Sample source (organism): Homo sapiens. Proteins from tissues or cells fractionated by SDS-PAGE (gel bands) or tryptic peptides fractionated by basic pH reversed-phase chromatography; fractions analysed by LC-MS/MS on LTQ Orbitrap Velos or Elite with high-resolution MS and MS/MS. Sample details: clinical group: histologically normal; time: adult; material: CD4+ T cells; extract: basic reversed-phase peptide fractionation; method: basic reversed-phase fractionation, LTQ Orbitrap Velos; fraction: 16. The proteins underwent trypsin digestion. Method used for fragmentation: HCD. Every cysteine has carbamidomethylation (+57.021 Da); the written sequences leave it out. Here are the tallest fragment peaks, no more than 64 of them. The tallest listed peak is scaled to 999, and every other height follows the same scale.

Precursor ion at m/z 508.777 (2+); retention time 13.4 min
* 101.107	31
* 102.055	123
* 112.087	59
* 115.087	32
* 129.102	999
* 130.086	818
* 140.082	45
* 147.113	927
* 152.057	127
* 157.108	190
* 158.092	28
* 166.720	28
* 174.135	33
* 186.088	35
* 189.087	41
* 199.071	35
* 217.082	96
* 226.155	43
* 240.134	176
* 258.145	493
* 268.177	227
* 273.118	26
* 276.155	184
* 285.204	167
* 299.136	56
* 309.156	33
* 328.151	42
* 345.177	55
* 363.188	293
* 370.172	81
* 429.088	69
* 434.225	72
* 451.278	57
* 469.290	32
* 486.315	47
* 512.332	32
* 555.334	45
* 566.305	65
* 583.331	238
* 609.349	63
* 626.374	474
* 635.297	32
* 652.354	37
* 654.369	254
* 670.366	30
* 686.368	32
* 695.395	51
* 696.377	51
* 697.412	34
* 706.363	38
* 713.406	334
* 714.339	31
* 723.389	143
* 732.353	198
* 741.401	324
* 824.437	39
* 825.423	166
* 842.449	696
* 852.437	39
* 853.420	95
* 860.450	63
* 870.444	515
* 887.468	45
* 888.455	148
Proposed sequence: RKPSNASEK (99%)
Formula: C41H73N15O15 | Calculated monoisotopic mass: 1015.5411 Da | Explained intensity: 84% | Protein: SAM and SH3 domain-containing protein 3 (SASH3, O75995) | Precursor neutral mass: 1015.539 Da
Explained peaks: 101.11 K immonium | 102.06 E immonium | 112.09 R-NH3 immonium | 129.10 y1-H2O | 130.09 y1-NH3 | 147.11 y1 | 158.09 int. NA-CO | 186.09 int. NA | 189.09 int. SE-CO | 199.07 int. SE-H2O | 217.08 int. SE | 226.16 int. KP | 258.15 y2-H2O | 268.18 b2-NH3 | 273.12 int. SNA | 276.16 y2 | 285.20 b2 | 299.14 int. PSN | 345.18 y3-H2O | 363.19 y3 | 370.17 int. PSNA | 434.23 y4 | 451.28 b4-H2O | 469.29 b4 | 555.33 a5 | 566.31 b5-NH3 | 583.33 b5 | 626.37 a6 | 635.30 y6 | 654.37 b6 | 713.41 a7 | 714.34 y7-H2O | 723.39 b7-H2O | 732.35 y7 | 741.40 b7 | 842.45 a8 | 852.44 b8-H2O | 853.42 b8-NH3 | 860.45 y8 | 870.44 b8